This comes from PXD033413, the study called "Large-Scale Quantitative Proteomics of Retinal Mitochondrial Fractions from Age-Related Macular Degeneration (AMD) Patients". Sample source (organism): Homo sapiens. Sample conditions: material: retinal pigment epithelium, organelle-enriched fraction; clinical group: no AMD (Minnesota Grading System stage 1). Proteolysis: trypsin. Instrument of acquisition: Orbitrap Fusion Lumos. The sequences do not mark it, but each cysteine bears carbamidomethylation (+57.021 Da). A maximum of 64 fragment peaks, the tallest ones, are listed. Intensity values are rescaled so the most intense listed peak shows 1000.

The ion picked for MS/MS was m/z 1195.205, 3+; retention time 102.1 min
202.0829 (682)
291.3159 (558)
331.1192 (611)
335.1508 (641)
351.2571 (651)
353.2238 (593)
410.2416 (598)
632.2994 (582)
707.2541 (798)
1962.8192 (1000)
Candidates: {"NSEYVTEPIQAYIIPSGDAHQSEYIAPCDCR": "60%"}
Annotated peaks:
202.0829 (682) <b(2)>
291.3159 (558) <?>
331.1192 (611) <b(3)>
335.1508 (641) <y(2)>
351.2571 (651) <?>
353.2238 (593) <?>
410.2416 (598) <int(PIQA)>
632.2994 (582) <?>
707.2541 (798) <y(5)>
1962.8192 (1000) <y(17)>